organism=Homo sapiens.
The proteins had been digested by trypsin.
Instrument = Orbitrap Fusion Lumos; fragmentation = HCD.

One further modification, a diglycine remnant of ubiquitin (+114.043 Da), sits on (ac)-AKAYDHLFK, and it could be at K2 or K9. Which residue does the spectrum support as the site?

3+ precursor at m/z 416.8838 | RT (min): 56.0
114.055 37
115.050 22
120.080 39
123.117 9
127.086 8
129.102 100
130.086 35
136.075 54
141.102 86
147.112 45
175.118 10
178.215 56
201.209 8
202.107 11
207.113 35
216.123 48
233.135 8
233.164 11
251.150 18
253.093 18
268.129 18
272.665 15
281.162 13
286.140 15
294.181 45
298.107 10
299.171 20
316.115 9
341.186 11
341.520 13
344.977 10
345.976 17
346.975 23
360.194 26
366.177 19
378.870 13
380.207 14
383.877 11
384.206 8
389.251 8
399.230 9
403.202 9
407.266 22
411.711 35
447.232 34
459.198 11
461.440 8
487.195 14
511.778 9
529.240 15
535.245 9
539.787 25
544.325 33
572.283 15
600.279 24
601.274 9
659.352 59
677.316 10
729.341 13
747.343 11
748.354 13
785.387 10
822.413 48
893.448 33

With the modification on K2 there is a fit to y1 at 147.112, y5 at 659.352 and y6 at 822.413; with it on K9 there is not. K2 is the site: (ac)-AK(gg)AYDHLFK.

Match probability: 99%
Fragment matches:
147.112: y1
294.181: y2
407.266: y3
544.325: y4
272.665: y4^2+
659.352: y5
822.413: y6
411.711: y6^2+
893.448: y7
447.232: y7^2+
114.055: b1
129.102: y1-18
130.086: y1-17
389.251: y3-18
403.202: y6-17^2+
572.283: b4-18
399.230: a3
366.177: internal-DHL
487.195: internal-AYDH
529.240: internal-YDHL
120.080: imm. F
136.075: imm. Y